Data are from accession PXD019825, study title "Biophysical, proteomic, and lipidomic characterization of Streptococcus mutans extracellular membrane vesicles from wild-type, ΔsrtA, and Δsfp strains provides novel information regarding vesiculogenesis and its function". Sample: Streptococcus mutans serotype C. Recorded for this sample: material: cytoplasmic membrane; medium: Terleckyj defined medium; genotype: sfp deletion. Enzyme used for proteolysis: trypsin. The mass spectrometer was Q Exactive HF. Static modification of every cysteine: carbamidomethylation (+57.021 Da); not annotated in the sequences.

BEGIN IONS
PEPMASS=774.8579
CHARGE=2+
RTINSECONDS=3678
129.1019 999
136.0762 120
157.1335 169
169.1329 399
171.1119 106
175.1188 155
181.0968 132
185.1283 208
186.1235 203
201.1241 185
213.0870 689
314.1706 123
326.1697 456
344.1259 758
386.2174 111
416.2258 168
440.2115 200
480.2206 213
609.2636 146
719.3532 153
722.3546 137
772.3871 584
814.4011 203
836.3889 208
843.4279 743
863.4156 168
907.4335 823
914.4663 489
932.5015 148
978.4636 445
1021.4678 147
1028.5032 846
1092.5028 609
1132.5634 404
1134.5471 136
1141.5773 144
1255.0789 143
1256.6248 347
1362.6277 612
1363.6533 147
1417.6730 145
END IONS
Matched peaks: 175.12 = y1, 480.22 = y4, 609.26 = y5, 722.35 = y6, 836.39 = y7, 907.43 = y8, 978.46 = y9, 1092.50 = y10, 1417.67 = y13, 344.13 = b3, 416.23 = y4-CH4SO, 772.39 = y7-CH4SO, 843.43 = y8-CH4SO, 914.47 = y9-CH4SO, 1028.50 = y10-CH4SO, 1256.62 = y12-CH4SO, 326.17 = int. PDL, 440.21 = int. PDLN
Candidates:
- MPDLNAANLESAM[+15.9949]R, 0.99
Precursor mass error: -3.8 ppm; Share of listed intensity explained: 56%; Backbone bonds with an ion: 10 of 13; Protein match: Large ribosomal subunit protein uL11 (rplK, Q8DSX9); Protein positions: 113-126; Measured neutral mass: 1547.701 Da; Residues the ladder does not order: P2-D3, S11-M13